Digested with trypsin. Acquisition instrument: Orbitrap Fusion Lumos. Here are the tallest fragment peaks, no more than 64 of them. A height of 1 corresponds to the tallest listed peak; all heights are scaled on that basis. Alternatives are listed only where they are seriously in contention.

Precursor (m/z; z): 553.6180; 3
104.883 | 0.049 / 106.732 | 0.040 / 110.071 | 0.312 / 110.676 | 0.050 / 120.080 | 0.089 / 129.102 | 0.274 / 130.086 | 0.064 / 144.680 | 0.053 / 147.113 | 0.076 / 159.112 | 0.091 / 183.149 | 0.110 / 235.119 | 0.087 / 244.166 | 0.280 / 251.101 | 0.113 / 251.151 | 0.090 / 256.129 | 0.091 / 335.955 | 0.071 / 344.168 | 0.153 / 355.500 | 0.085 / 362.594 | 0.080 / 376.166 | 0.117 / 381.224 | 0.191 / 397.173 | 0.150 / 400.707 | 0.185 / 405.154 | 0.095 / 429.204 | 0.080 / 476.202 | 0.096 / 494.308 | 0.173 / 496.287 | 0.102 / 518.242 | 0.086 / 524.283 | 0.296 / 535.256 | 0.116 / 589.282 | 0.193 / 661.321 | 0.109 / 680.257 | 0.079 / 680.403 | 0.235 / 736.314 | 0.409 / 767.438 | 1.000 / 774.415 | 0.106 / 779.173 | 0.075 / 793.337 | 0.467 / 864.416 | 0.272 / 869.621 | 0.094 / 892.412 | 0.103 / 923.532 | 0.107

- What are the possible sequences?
  LPFC[Carbamidomethyl]AM[Oxidation]GVSSVIHPK
P(correct): 99%

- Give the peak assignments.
  110.071: immonium H
120.080: immonium F
129.102: y1-H2O
130.086: y1-NH3
147.113: y1
183.149: a2
235.119: internal-HP
244.166: y2
251.151: internal-IH
381.224: y3
494.308: y4
518.242: b4
589.282: b5
680.257: internal-PFC[Carbamidomethyl]AM[Oxidation]G
680.403: y6
736.314: b6
767.438: y7
793.337: b7
864.416: a8
892.412: b8
923.532: y9

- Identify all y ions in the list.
  y1, y2, y3, y4, y6, y7 and y9.